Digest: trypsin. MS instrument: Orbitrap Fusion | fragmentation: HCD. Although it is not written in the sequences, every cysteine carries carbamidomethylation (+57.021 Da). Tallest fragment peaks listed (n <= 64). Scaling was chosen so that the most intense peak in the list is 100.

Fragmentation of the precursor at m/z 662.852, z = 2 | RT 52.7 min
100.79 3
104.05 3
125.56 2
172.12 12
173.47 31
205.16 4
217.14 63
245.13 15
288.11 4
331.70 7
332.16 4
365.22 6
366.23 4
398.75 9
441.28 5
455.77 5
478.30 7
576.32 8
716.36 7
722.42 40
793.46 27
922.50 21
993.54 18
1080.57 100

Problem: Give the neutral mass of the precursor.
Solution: The expression (m/z − 1.00728) × 2 evaluates to 1323.689 Da.

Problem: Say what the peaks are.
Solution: 365.22: y3, 478.30: y4, 722.42: y6, 793.46: y7, 922.50: y8, 993.54: y9, 1080.57: y10, 245.13: b2, 332.16: b3, 217.14: a2, 104.05: M immonium

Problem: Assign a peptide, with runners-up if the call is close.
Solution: MISAEAPFLFAK
Estimated probability: 99%
Close rivals: -

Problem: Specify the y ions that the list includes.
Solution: y3, y4, y6, y7, y8, y9 and y10.

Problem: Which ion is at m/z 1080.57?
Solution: For m/z 1080.57, the assignment is y10: the last 10 residues (SAEAPFLFAK), charge 1+.

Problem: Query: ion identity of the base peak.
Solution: The ion at m/z 1080.57 is y10, corresponding to the last 10 residues (SAEAPFLFAK), charge 1+.

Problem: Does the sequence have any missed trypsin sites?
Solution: No missed cleavages.